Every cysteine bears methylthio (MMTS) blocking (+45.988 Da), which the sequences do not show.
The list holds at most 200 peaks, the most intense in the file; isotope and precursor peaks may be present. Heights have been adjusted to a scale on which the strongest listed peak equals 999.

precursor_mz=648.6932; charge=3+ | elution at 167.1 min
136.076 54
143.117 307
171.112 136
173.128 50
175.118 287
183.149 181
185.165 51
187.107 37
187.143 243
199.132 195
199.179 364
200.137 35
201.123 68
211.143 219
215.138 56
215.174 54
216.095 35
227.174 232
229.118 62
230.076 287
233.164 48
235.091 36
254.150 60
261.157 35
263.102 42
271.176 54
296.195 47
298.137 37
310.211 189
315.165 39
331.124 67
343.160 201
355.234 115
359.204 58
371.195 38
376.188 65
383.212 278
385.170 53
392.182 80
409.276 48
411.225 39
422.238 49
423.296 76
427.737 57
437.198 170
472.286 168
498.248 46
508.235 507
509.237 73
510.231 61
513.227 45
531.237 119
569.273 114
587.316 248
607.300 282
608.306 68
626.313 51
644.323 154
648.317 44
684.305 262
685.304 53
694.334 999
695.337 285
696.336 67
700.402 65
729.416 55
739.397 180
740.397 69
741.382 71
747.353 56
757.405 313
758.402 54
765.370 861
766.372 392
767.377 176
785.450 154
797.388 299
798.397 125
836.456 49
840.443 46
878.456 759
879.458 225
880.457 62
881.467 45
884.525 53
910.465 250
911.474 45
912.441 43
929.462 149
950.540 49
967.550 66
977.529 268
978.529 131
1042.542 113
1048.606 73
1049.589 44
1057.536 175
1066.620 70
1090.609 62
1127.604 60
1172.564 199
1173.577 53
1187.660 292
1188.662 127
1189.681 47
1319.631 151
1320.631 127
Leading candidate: LIQSDSIPLVLASVACIR (0.99)
PTMs: only the fixed ones
Molecular formula: C85H150N22O25S2
Theoretical neutral mass: 1943.0584 Da
Mass error: -0.3 ppm
Intensity explained: 62%
Protein's organism: Saccharomyces cerevisiae
Order not shown by the fragments: S4-S6, C16-I17
Fragment annotation: 143.117 internal VA-CO, 171.112 internal VA, 173.128 internal SI-CO, 175.118 y1, 183.149 internal IP-CO, 187.107 internal SV, 199.179 a2, 201.123 internal SI, 211.143 internal IP, 216.095 internal QS, 227.174 b2, 271.176 y2-NH3, 310.211 internal PLV, 331.124 internal QSD, 355.234 b3, 423.296 internal IPLV, 437.198 y3, 508.235 y4, 509.237 y4 iso1, 607.300 y5, 608.306 y5 iso1, 626.313 b6-H2O, 644.323 b6, 694.334 y6, 695.337 y6 iso1, 696.336 y6 iso2, 729.416 a7, 739.397 b7-H2O, 740.397 b7-H2O iso1, 747.353 y7-H2O, 757.405 b7, 758.402 b7 iso1, 765.370 y7, 766.372 y7 iso1, 767.377 y7 iso2, 836.456 b8-H2O, 878.456 y8, 879.458 y8 iso1, 880.457 y8 iso2, 881.467 y8 iso3, 967.550 b9, 977.529 y9, 978.529 y9 iso1, 1048.606 b10-H2O, 1049.589 b10-NH3, 1066.620 b10, 1090.609 y10, 1187.660 y11, 1188.662 y11 iso1
Probable co-eluting peptide: TLLDYVSILDNLDLSPR [z=3] - 215.138 b2, 359.204 y3, 472.286 y4, 587.316 y5, 929.462 y8, 1042.542 y9

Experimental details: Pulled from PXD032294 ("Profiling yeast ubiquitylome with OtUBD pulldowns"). The sample was prepared from Saccharomyces cerevisiae. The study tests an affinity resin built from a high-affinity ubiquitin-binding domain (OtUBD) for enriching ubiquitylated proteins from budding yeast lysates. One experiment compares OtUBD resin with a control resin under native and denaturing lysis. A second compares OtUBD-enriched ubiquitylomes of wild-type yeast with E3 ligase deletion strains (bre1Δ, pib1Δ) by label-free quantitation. Conditions of this sample: material: whole cell lysate, affinity pulldown eluate; medium: YPD; time: mid-exponential phase. The protease used was trypsin. Mass spectrometer: Q Exactive.